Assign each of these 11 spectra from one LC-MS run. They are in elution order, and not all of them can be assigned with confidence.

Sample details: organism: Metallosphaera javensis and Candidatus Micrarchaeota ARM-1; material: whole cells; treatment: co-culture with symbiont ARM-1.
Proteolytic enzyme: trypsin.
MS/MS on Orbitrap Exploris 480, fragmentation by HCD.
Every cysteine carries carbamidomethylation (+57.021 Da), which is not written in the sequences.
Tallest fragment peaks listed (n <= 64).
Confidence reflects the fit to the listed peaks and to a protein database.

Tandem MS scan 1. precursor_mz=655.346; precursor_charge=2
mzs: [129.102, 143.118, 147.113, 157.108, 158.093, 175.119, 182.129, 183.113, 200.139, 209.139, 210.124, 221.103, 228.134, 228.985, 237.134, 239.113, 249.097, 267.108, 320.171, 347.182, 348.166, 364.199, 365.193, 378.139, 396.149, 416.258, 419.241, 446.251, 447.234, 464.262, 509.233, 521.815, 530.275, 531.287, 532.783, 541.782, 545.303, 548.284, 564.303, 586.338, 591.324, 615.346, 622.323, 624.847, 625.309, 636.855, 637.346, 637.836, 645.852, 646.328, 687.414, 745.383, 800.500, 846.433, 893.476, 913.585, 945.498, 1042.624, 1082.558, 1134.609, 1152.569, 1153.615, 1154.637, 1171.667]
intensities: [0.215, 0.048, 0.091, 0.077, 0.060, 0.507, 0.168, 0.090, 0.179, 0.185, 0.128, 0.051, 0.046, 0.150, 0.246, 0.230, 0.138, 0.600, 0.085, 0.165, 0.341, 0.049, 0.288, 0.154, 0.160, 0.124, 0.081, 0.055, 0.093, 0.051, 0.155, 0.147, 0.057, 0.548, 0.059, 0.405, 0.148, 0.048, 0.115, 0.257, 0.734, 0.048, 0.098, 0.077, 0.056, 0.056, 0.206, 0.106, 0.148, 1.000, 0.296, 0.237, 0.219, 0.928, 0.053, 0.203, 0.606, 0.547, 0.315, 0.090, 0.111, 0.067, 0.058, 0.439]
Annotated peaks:
* 175.119 = y1+ +R
* 531.287 = y5+
* 745.383 = y7+ +VN(+0.98)
* 846.433 = y8+ +T
* 945.498 = y9+ +V
* 1082.558 = y10+ +H
* 541.782 = y10++
* 228.134 = b2+ +QV
* 365.193 = b3+ +H
* 464.262 = b4+ +V
* 157.108 = y1-H2O+
* 158.093 = y1-NH3+
* 210.124 = b2-H2O+
* 347.182 = b3-H2O+
* 348.166 = b3-NH3+
* 446.251 = b4-H2O+
* 447.234 = b4-NH3+
* 548.284 = b5-NH3+
* 200.139 = a2+
* 209.139 = int VH-CO
* 237.134 = int VH
Sequence: QVHVTVN(+0.98)GIGER [98%]
Formula: C55H92N18O19

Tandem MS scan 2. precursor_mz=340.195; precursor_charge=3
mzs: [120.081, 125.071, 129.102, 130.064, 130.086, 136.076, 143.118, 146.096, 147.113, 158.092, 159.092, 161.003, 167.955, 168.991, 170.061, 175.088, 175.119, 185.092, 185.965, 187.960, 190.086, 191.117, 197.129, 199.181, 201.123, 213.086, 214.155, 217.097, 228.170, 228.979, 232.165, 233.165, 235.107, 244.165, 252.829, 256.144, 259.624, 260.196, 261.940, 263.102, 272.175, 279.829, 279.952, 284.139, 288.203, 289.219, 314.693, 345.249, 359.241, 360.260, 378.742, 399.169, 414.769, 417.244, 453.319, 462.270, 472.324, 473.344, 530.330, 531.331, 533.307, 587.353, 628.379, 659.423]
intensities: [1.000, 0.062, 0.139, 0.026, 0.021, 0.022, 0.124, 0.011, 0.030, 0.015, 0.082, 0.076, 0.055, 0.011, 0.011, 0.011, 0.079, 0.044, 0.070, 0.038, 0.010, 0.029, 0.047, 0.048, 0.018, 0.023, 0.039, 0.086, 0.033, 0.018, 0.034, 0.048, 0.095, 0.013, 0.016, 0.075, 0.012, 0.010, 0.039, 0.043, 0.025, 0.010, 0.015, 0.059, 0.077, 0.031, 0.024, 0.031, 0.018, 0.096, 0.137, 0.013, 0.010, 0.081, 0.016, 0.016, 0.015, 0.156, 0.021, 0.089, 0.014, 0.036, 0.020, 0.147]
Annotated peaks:
* 147.113 = y1+ +K
* 360.260 = y3+ +AK(+14.02)
* 473.344 = y4+ +L
* 659.423 = y5+ +W
* 378.742 = y6++ +P
* 252.829 = y6+++
* 263.102 = b2+ +FD
* 129.102 = y1-H2O+
* 130.086 = y1-NH3+
* 235.107 = a2+
* 185.092 = int DP-CO
* 213.086 = int DP
* 214.155 = int AK(+14.02)
* 256.144 = int PW-CO
* 284.139 = int PW
* 399.169 = int DPW
* 120.081 = immonium F
* 159.092 = immonium W
Sequence: FDPWLAK(+14.02)K [90%]
Formula: C51H75N11O11

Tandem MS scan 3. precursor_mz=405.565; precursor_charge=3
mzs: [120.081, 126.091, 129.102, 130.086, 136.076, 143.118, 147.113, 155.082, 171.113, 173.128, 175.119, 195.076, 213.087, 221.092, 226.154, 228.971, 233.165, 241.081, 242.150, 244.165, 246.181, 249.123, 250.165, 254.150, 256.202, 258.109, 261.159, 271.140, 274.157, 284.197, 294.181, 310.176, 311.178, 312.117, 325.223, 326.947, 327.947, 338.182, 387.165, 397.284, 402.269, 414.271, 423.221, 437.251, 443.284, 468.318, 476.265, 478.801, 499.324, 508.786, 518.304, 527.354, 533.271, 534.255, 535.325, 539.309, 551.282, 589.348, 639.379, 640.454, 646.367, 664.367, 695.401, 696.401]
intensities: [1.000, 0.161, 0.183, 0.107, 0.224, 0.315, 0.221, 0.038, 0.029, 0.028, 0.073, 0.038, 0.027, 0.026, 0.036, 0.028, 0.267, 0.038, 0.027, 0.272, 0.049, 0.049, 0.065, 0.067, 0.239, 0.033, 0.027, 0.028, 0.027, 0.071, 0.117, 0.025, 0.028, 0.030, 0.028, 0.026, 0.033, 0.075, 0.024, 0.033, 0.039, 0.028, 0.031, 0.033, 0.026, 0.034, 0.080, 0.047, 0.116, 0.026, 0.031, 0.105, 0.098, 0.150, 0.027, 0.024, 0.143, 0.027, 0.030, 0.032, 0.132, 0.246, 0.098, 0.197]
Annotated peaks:
* 147.113 = y1+ +K
* 246.181 = y2+ +V
* 173.128 = y3++ +V
* 402.269 = y4+ +G
* 499.324 = y5+ +P
* 250.165 = y5++
* 443.284 = y8++ +MK(+14.02)I
* 478.801 = y9++ +A
* 129.102 = y1-H2O+
* 130.086 = y1-NH3+
* 241.081 = b2-H2O+
* 312.117 = b3-H2O+
Sequence: EEAMK(+14.02)IPGVVK [35%]

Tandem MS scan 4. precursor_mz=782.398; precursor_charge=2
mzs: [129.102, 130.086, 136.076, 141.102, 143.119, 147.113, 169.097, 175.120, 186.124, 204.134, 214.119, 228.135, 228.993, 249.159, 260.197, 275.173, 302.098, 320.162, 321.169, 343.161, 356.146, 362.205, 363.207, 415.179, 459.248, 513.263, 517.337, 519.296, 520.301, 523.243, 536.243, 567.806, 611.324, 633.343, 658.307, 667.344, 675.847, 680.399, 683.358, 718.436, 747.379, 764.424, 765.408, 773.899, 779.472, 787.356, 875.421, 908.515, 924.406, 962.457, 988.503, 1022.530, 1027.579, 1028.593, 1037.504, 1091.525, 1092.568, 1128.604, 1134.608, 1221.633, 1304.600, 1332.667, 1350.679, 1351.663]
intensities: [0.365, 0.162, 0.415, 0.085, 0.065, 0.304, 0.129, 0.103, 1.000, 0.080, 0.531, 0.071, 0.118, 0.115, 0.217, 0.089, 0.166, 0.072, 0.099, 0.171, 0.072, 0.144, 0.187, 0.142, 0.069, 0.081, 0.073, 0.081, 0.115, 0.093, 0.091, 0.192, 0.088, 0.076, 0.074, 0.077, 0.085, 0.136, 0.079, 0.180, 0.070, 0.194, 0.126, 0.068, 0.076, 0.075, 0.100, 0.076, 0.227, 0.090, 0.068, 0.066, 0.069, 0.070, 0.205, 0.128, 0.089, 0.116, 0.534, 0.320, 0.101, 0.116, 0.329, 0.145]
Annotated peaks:
* 147.113 = y1+ +K
* 260.197 = y2+ +I
* 517.337 = y4+ +K(+14.02)D
* 680.399 = y5+ +Y
* 779.472 = y6+ +V
* 908.515 = y7+ +E
* 1134.608 = y9+ +PE
* 567.806 = y9++
* 1221.633 = y10+ +S
* 611.324 = y10++
* 1350.679 = y11+ +E
* 675.847 = y11++
* 214.119 = b2+ +NV
* 343.161 = b3+ +E
* 1304.600 = b11+
* 129.102 = y1-H2O+
* 130.086 = y1-NH3+
* 1332.667 = y11-H2O+
* 186.124 = a2+
* 356.146 = int PEE
* 136.076 = immonium Y
Sequence: NVESPEEVYK(+14.02)DIK [55%]; NVESPEEVYKD(+14.02)IK [35%]
The fragments leave the site open.

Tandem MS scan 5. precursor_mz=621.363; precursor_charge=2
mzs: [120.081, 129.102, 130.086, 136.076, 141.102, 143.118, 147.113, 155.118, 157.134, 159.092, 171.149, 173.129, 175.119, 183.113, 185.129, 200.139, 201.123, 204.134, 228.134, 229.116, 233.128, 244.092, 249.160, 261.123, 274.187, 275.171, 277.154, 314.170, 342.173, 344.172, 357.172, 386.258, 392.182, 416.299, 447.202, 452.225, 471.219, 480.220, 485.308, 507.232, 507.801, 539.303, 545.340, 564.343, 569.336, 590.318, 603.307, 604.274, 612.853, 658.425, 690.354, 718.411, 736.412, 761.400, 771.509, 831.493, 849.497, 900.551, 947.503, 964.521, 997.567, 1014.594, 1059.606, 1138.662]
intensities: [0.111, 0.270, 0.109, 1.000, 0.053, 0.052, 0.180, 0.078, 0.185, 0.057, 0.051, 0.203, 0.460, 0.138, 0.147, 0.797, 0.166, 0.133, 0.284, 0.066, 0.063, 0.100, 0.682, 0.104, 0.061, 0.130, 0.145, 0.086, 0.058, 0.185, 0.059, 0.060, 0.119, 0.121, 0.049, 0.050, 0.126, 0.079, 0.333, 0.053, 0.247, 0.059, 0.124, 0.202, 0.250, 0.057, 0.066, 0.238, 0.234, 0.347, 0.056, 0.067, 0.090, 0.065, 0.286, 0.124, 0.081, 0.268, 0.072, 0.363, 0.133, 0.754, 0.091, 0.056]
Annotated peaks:
* 175.119 = y1+ +R
* 274.187 = y2+ +V
* 416.299 = y3+ +K(+14.02)
* 545.340 = y4+ +E
* 658.425 = y5+ +L
* 771.509 = y6+ +I
* 386.258 = y6++
* 900.551 = y7+ +E
* 1014.594 = y8+ +N
* 507.801 = y8++
* 564.343 = y9++ +L
* 228.134 = b2+ +NL
* 342.173 = b3+ +N
* 471.219 = b4+ +E
* 997.567 = y8-NH3+
* 200.139 = a2+
* 612.853 = prec-NH3++
Sequence: NLNEILEK(+14.02)VR [90%]
Formula: C54H96N16O17

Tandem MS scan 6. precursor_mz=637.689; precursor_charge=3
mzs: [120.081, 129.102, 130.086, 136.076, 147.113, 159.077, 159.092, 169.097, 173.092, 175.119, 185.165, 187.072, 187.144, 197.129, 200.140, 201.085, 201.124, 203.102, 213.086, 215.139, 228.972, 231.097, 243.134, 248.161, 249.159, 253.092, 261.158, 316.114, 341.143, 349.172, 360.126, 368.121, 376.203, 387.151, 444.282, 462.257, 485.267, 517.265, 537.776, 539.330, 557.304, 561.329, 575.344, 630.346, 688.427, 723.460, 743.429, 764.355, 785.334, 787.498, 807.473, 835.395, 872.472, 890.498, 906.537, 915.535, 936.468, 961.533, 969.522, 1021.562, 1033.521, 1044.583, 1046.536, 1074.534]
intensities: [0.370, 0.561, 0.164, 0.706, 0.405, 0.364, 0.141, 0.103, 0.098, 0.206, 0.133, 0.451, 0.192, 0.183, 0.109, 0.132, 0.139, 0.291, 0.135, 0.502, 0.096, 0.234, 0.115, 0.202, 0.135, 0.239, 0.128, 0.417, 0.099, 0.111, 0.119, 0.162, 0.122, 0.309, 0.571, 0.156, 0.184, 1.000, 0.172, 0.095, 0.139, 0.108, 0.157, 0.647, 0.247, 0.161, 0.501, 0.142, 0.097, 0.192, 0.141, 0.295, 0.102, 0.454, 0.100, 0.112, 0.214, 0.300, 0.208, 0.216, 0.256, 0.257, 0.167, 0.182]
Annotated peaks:
* 147.113 = y1+ +K
* 539.330 = y5+
* 723.460 = y7+ +AL
* 764.355 = b6+
* 835.395 = b7+ +A
* 1074.534 = b10+ +PAA
* 129.102 = y1-H2O+
* 130.086 = y1-NH3+
* 136.076 = immonium Y
Sequence: SREVYEAPAALALIAAHK via the M+1 peak [60%]

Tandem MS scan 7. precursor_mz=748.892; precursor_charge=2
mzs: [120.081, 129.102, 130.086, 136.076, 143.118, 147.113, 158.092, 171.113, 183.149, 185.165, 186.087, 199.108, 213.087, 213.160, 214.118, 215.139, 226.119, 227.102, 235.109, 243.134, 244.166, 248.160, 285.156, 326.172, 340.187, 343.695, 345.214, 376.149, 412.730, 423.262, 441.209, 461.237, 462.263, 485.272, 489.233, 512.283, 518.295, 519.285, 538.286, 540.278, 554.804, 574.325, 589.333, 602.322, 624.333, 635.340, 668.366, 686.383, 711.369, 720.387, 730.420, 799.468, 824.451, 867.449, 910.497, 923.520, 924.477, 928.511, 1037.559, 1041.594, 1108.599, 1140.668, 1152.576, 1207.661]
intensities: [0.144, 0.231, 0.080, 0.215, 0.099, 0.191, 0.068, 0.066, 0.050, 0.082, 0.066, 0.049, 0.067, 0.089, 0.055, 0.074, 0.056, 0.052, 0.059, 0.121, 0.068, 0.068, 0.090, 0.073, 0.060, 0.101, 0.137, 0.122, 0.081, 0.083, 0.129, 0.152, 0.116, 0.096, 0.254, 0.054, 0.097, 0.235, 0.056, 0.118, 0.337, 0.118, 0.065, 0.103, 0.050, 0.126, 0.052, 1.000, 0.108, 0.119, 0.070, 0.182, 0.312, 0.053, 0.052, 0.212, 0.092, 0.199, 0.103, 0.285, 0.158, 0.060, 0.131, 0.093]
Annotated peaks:
* 147.113 = y1+ +K
* 248.160 = y2+ +T
* 345.214 = y3+ +P
* 867.449 = b6+
* 924.477 = b7+ +G
* 1037.559 = b8+ +I
* 519.285 = b8++
* 1152.576 = b9+ +D
* 129.102 = y1-H2O+
* 130.086 = y1-NH3+
* 235.109 = a2+
* 120.081 = immonium F
* 136.076 = immonium Y
Sequence: DFYWK(+14.02)LGIDPTK [55%]; D(+14.02)FYWKLGIDPTK [30%]
The fragments leave the site open.

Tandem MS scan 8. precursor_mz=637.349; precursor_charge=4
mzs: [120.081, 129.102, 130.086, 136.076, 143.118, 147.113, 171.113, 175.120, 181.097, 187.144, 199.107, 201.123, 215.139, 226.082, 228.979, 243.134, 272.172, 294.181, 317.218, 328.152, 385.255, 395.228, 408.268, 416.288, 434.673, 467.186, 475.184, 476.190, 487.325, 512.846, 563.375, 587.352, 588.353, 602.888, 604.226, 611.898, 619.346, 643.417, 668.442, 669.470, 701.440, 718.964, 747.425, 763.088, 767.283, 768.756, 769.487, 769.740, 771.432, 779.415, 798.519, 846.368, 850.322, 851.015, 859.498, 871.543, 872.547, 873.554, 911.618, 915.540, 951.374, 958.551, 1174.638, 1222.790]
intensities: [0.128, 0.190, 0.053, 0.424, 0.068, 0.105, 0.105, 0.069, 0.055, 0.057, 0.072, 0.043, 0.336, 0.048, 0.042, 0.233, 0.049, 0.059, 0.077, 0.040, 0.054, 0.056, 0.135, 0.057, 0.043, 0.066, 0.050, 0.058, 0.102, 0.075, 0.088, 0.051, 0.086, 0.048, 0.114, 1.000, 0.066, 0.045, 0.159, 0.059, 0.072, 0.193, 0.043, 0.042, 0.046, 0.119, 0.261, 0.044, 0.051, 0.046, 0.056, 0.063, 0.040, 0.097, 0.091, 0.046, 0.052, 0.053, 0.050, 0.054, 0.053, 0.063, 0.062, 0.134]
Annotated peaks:
* 175.120 = y1+ +R
* 272.172 = y2+ +P
* 798.519 = y6+
* 512.846 = y8++ +LI
* 563.375 = y9++ +T
* 1222.790 = y10+ +P
* 611.898 = y10++
* 408.268 = y10+++
* 668.442 = y11++ +L
* 718.964 = y12++ +T
* 769.487 = y13++ +T
* 851.015 = y14++ +Y
* 915.540 = y15++ +E
* 768.756 = y19+++
* 243.134 = b2+ +LE
* 602.888 = y10-H2O++
* 215.139 = a2+
* 171.113 = int PT-CO
* 181.097 = int PT-H2O
* 199.107 = int PT
* 328.152 = int EPT
* 475.184 = int PTEM(+15.99)
* 604.226 = int PTEM(+15.99)E
* 136.076 = immonium Y
Sequence: LEPTEM(+15.99)EYTTLPTLIEK(+14.02)LK(+14.02)PR [75%]; LEPTEM(+15.99)EYTTLPTLIE(+14.02)K(+14.02)LKPR [5%]; LEPTEM(+15.99)EYTTLPTLIE(+14.02)KLK(+14.02)PR [5%]
The fragments leave the site open.

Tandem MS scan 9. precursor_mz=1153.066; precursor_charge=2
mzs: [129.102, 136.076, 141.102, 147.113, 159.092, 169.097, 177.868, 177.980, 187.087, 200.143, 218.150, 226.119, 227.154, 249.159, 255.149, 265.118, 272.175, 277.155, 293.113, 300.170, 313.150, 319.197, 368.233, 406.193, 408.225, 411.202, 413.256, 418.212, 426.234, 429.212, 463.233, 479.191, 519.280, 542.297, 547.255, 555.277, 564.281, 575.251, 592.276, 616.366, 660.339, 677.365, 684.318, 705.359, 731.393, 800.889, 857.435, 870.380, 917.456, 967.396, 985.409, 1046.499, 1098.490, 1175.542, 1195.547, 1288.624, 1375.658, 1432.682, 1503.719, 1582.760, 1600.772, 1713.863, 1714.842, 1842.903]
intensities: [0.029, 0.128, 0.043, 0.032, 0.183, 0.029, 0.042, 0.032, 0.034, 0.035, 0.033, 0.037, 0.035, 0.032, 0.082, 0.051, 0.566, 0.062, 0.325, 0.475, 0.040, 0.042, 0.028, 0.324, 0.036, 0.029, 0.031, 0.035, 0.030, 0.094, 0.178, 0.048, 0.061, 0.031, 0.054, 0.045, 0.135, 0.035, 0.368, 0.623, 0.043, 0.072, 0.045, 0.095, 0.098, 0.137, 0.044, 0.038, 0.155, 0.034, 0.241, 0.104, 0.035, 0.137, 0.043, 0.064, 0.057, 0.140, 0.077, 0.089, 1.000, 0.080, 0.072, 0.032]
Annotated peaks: no ion series assigned
Sequence: unassigned

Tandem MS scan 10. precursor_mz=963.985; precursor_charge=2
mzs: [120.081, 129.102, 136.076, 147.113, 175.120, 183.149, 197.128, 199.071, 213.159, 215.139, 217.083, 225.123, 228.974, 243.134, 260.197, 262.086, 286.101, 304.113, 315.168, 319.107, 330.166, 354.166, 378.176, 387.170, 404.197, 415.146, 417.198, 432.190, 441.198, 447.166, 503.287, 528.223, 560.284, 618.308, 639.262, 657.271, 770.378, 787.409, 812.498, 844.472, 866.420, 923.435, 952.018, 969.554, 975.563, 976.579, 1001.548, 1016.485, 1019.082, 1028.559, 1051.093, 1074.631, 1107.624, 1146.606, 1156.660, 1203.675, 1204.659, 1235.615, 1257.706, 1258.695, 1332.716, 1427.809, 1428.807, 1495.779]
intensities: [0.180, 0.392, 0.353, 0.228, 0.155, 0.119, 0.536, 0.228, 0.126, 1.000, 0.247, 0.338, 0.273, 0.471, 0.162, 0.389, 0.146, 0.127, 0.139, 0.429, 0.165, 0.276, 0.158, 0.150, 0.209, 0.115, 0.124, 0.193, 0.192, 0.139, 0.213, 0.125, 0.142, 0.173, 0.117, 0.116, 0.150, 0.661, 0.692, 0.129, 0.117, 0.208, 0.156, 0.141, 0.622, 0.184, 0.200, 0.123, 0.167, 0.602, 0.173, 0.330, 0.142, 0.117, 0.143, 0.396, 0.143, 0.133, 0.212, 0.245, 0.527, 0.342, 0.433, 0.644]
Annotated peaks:
* 175.120 = y1+ +R
* 812.498 = y8+
* 975.563 = y9+ +Y
* 1074.631 = y10+ +V
* 1203.675 = y11+ +E
* 1332.716 = y12+ +E
* 1495.779 = y13+ +Y
* 262.086 = b2+ +M(+15.99)N
* 319.107 = b3+ +G
* 432.190 = b4+ +L
* 404.197 = a4+
* 136.076 = immonium Y
Sequence: M(+15.99)NGLYEEVYPLATALAR [99%]
Formula: C86H135N21O27S

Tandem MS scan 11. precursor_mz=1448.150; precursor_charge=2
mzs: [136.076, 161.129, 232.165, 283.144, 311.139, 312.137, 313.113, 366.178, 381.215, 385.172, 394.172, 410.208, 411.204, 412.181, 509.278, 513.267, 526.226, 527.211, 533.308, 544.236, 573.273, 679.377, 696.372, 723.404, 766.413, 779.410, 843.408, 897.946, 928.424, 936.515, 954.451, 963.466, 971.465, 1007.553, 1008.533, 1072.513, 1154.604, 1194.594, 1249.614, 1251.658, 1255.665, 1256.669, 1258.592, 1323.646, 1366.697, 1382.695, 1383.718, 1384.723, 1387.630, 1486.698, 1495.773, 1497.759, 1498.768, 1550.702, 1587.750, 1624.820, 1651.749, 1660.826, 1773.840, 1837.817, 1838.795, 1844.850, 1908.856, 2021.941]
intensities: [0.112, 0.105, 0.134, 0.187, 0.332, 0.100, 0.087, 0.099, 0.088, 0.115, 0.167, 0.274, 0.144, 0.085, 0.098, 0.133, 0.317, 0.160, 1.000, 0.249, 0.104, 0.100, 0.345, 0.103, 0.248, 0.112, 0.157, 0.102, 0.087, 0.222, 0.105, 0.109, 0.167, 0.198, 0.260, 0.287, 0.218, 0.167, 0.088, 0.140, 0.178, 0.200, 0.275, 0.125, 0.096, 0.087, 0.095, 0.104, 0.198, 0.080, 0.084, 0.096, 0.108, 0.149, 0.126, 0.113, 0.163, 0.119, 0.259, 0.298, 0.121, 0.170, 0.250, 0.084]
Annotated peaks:
* 381.215 = y3+ +YAK
* 1072.513 = b10+
* 1258.592 = b12+ +GE
* 1651.749 = b15+ +TYE
* 1837.817 = b16+ +W
* 136.076 = immonium Y
Sequence: LEQMLESAVAGETYEWTQMYPGYAK [30%]